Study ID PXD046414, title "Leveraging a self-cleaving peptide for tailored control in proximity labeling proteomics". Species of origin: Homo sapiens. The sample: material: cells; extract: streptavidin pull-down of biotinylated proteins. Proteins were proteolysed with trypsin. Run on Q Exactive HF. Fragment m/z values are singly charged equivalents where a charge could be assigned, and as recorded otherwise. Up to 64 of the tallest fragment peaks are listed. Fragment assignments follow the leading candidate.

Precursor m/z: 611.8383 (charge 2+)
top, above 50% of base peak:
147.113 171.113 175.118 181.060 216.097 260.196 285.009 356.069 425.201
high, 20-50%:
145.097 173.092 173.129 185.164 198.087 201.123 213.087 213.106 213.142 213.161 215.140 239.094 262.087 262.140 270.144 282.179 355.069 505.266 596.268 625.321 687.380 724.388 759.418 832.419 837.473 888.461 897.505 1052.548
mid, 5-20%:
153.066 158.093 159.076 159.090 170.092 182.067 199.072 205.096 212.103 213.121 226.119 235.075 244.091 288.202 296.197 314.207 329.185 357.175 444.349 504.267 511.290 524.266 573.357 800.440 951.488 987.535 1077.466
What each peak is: 147.11: y1 +K; 262.14: y2 +D; 425.20: y3 +Y; 524.27: y4 +V; 625.32: y5 +T; 724.39: y6 +V; 837.47: y7 +I; 171.11: b2 +AV; 296.20: internal-IVT-H2O; 314.21: internal-IVT
Candidates, best first:
1) AVSQIVTVYDK (confidence 99%)
Mass error: +1.3 ppm | Intensity explained: 23% | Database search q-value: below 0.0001 | From protein: E3 ubiquitin-protein ligase BRE1A (RNF20, Q5VTR2) | Residues: 184-194 | Precursor neutral mass: 1221.662 Da